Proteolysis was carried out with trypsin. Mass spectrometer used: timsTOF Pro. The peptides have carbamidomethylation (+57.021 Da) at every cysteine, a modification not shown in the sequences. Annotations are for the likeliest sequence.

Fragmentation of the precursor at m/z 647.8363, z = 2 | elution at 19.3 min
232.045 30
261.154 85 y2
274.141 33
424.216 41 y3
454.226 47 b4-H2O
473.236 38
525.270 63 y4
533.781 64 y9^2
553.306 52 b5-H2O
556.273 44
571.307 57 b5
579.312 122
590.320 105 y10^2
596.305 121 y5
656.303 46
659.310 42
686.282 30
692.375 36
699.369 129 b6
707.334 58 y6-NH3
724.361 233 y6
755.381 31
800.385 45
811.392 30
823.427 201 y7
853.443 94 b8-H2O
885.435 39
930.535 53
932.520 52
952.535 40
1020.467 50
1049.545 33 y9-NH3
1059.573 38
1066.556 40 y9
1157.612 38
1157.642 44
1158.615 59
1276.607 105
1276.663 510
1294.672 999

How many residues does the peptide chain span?
Residue count: 11.

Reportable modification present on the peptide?
No, nothing to report.

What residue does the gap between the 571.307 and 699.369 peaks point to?
The step is 128.062; glutamine (Q) has residue mass 128.059 and matches it.

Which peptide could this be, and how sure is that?
DLDKVQATYNK
P(correct): 0.99

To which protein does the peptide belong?
Heme-binding protein 1 (LOC115170880, A0A673XAC0, Salmo trutta), residues 179 to 189 (shared; other genes: 1).

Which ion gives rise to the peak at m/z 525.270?
Ion: y4. m/z: 525.270. Corresponds to the last 4 residues (TYNK), charge 1+.